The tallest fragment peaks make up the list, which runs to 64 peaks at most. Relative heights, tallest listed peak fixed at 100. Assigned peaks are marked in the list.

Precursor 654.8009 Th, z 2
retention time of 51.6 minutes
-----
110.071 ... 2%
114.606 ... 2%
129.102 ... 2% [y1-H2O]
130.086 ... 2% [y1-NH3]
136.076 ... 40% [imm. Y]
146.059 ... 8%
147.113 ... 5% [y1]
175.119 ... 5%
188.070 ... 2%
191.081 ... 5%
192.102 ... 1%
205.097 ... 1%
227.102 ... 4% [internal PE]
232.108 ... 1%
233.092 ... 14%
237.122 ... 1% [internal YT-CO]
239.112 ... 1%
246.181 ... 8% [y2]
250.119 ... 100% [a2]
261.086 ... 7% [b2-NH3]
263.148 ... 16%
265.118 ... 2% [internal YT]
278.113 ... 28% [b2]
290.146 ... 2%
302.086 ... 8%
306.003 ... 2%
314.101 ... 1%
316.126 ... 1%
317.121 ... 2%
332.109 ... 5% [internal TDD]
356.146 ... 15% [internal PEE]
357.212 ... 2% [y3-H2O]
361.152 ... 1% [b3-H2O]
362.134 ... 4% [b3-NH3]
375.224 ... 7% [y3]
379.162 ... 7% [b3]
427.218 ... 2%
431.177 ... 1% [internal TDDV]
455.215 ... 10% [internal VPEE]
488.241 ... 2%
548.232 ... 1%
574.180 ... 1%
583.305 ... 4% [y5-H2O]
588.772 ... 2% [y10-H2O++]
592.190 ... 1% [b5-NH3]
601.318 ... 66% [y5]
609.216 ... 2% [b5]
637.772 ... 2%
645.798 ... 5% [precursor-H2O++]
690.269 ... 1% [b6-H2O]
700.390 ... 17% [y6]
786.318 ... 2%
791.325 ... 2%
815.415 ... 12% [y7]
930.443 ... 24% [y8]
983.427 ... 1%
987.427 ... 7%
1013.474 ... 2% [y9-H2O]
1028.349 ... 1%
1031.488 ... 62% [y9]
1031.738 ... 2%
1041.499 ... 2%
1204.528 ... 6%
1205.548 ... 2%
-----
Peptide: NYTDDVPEEVK
Confidence: very strong
Modifications: none
Formula: C56H85N13O23
Error: -0.7 ppm
Share of listed intensity explained: 81%
Bonds covered: 8 of 10
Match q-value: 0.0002
Precursor neutral mass: 1307.587 Da
Residues the ladder does not order: N1-Y2, P7-E8

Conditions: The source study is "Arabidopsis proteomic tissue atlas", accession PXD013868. This sample is of Arabidopsis thaliana origin. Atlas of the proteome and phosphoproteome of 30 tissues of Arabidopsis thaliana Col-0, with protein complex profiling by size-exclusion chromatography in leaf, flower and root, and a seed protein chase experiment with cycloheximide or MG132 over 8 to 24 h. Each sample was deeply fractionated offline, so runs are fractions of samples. Recorded for this sample: strain: Columbia-0; genotype: wild type. The protein sample was treated with trypsin for digestion. Mass spectrometer Q Exactive HF, fragmentation HCD.